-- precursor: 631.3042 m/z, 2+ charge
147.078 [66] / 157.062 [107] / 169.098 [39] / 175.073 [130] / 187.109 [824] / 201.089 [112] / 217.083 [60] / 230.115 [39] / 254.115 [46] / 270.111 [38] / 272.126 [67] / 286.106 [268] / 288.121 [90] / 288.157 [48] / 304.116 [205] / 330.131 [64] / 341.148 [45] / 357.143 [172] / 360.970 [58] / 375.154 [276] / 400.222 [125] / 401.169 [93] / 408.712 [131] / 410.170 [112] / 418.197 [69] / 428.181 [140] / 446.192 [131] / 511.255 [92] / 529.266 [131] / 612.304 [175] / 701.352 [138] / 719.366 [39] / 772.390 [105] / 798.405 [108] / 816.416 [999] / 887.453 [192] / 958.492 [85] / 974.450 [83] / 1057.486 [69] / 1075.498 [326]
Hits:
1. SSEAAPSSKETPA (99%)
Modifications: none; Molecular formula: C51H84N14O23; Precursor mass error: +8.3 ppm; Matched intensity: 87%; Bond coverage: 7 of 12; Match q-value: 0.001; Protein match: Brain acid soluble protein 1 (BASP1, P80723); Position in protein: 176-188; Observed mass: 1260.594 Da
Fragment assignments:
147.078 [66] a2 / 157.062 [107] b2-H2O / 169.098 [39] y2-H2O / 175.073 [130] b2 / 187.109 [824] y2 / 201.089 [112] internal-EA / 217.083 [60] internal-SE / 230.115 [39] ? / 254.115 [46] internal-EAA-H2O / 270.111 [38] internal-SEA-H2O / 272.126 [67] internal-EAA / 286.106 [268] b3-H2O / 288.121 [90] internal-SEA / 288.157 [48] y3 / 304.116 [205] b3 / 330.131 [64] ? / 341.148 [45] ? / 357.143 [172] b4-H2O / 360.970 [58] ? / 375.154 [276] b4 / 400.222 [125] internal-PSSK / 401.169 [93] ? / 408.712 [131] y8 2+ / 410.170 [112] ? / 418.197 [69] a5 / 428.181 [140] b5-H2O / 446.192 [131] b5 / 511.255 [92] ? / 529.266 [131] internal-PSSKE / 612.304 [175] ? / 701.352 [138] y7-H2O / 719.366 [39] y7 / 772.390 [105] ? / 798.405 [108] y8-H2O / 816.416 [999] y8 / 887.453 [192] y9 / 958.492 [85] y10 / 974.450 [83] b10 / 1057.486 [69] b11-H2O / 1075.498 [326] b11

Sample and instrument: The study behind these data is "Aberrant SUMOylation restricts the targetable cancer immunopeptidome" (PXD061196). Biological source: Homo sapiens. Cells lysed in 1% CHAPS; HLA-A/B/C complexes immunopurified with W6/32 antibody, peptides eluted with 1% TFA, C18 desalted; nano-LC-MS/MS data-dependent acquisition on Orbitrap, unspecific Byonic search with netMHCpan binding assignment. Experimental condition: strain: Karpas-1106P; material: cells (cell line); health: primary mediastinal large B-cell lymphoma; extract: HLA class-I bound peptides (W6/32 immunopurification). Proteolytic digestion was not part of the sample preparation. The mass spectrometer used was Q Exactive, with HCD as the fragmentation method.